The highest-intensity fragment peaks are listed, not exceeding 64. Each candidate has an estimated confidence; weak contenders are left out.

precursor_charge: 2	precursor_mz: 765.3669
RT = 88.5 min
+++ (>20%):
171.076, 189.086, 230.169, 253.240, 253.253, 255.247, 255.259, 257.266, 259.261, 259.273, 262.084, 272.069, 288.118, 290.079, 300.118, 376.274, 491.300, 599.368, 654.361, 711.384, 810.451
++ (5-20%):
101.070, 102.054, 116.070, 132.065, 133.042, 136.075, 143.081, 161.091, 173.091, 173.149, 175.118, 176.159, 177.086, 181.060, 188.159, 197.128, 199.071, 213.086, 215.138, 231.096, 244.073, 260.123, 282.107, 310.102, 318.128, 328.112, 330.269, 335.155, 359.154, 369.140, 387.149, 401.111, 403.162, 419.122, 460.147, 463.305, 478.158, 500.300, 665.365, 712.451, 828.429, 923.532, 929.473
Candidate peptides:
1. STEC[Carbamidomethyl]EIVGYDK[TMT6plex]	0.99
Modifications: carbamidomethylation on C4 and a TMT 6/10/11-plex tag on K11 | Theoretical neutral mass: 1528.7282 Da | Precursor mass error: -5.9 ppm | Matched intensity: 40% | Bonds covered: 9 of 10 | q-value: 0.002 | From protein: Elongation factor Tu, mitochondrial (MGAL_10B052720, A0A8B6EGY0) | Taxon: Mytilus galloprovincialis | Residues the ladder does not order: S1-T2
Interpreted peaks: whole tag at 230.169, y4 at 711.384, y1 at 376.274, y5 at 810.451, b2-H2O at 171.076, b3-H2O at 300.118, y2 at 491.300, b2 at 189.086, y3 at 654.361, Imm-E at 102.054, y6 at 923.532, b3 at 318.128, Imm-C(cam) at 133.042, int. EC[Carbamidomethyl]E at 419.122, a2 at 161.091, int. C[Carbamidomethyl]EI at 403.162, b4 at 478.158, Imm-Y at 136.075, b4-H2O at 460.147, int. EC[Carbamidomethyl]E-H2O at 401.111

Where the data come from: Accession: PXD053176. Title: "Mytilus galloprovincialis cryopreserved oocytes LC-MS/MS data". The analysed material came from Mytilus galloprovincialis. Conditions of this sample: material: oocytes; multiplexed conditions: seawater control, DMSO 1.5 M, ethylene glycol 1.5 M, each cryoprotectant with flash freezing or monitored slow freezing; fraction: 1. The digesting enzyme was trypsin. MS/MS acquired on LTQ Orbitrap Elite.